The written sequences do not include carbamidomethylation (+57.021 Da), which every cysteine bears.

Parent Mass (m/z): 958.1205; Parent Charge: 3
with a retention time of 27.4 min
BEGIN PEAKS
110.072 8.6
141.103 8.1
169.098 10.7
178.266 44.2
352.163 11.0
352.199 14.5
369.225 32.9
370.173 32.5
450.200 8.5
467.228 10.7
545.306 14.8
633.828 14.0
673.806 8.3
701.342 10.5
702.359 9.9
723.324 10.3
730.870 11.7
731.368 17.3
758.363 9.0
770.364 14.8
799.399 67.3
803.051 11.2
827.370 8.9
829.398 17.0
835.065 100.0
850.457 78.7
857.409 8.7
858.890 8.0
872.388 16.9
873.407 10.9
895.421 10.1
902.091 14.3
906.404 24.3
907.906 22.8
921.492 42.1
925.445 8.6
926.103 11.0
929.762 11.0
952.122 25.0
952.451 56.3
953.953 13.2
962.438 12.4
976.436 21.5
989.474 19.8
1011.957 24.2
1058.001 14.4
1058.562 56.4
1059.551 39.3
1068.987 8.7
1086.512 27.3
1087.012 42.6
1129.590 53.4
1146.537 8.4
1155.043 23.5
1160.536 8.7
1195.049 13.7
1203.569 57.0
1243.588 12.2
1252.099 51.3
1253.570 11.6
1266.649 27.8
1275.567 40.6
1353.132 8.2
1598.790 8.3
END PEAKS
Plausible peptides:
  PASNPPHGHAGHDHGHHAHAPQQQPPR: 0.99
Mods: none
Chemical formula: C122H174N48O35
Calculated monoisotopic mass: 2871.3311 Da
Mass error: +3.0 ppm
Backbone bonds with an ion: 19 of 26
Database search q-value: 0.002
Order not shown by the fragments: P1-A2, S3-N4, P21-Q24, P25-R27
Assigned peaks: H immonium at 110.07, a_2 at 141.10, b_2 at 169.10, b_4-H2O at 352.16, y_3-NH3 at 352.20, y_3 at 369.23, b_4 at 370.17, b_5-NH3 at 450.20, b_5 at 467.23, y_11 2+ at 633.83, b_7 at 701.34, y_12 2+ at 702.36, y_13 2+ at 730.87, y_13 2+ isotope at 731.37, b_8 at 758.36, y_14 2+ at 799.40, y_7 at 850.46, b_17 2+ at 872.39, b_9 at 895.42, y_25 3+ at 902.09, b_18 2+ at 907.91, y_8 at 921.49, y_16 2+ at 925.45, prec-H2O 3+ at 952.12, prec-NH3 3+ at 952.45, y_17 2+ at 953.95, b_19 2+ at 976.44, y_18 2+ at 989.47, b_20 2+ at 1011.96, y_19 2+ at 1058.00, y_9 at 1058.56, y_20 2+ at 1086.51, y_20 2+ isotope at 1087.01, y_10 at 1129.59, y_21-NH3 2+ at 1146.54, y_21 2+ at 1155.04, b_12 at 1160.54, y_22-NH3 2+ at 1195.05, y_22 2+ at 1203.57, y_23-NH3 2+ at 1243.59, y_23 2+ at 1252.10, y_11 at 1266.65, b_13 at 1275.57

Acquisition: Sample organism: Rhizobium etli CFN 42. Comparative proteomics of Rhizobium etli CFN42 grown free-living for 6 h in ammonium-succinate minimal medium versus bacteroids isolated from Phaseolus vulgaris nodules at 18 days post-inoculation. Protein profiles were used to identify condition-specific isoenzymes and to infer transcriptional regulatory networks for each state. Digestion of the proteins employed trypsin. MS/MS on LTQ, fragmentation by HCD.